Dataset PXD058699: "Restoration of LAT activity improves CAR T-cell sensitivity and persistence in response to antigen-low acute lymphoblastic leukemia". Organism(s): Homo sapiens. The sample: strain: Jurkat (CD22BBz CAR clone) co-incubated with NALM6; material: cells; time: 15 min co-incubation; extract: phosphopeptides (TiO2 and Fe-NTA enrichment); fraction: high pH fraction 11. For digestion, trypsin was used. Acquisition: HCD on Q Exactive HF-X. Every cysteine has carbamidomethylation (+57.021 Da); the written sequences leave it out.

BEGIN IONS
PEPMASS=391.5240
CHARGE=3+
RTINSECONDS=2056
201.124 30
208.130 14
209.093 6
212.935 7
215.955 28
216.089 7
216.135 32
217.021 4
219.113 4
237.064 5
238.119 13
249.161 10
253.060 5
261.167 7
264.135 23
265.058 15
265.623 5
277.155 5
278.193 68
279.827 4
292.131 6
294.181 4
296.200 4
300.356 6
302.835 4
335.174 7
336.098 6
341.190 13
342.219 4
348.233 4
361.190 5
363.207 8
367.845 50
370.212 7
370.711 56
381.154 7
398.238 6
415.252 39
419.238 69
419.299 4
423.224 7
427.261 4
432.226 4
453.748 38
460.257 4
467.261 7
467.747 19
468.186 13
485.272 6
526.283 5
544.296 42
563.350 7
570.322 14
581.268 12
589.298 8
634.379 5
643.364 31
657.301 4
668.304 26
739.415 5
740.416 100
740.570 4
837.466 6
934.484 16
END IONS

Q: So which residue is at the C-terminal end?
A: Arginine [R].

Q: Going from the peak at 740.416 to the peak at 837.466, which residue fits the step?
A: A residue mass of 97.053, that of proline (P), matches the observed gap of 97.050.

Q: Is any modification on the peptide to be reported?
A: Yes. Mods: phosphorylation on S3 and a heavy SILAC label on R10.

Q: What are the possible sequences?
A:
1. APS(+79.97)PPVEHPR(+6.02) [high]

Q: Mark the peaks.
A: 208.130 = y3(2+) | 237.064 = PS(+79.97)-28 internal | 238.119 = b3-98 | 261.167 = y2-17 | 264.135 = y4-17(2+) | 265.058 = PS(+79.97) internal | 278.193 = y2 | 279.827 = y7(3+) | 294.181 = PPV internal | 335.174 = b4-98 | 336.098 = b3 | 367.845 = y9(3+) | 370.711 = y6(2+) | 415.252 = y3 | 419.238 = y7(2+) | 423.224 = PPVE internal | 432.226 = b5-98 | 453.748 = y8-98(2+) | 526.283 = y4-18 | 544.296 = y4 | 643.364 = y5 | 740.416 = y6 | 837.466 = y7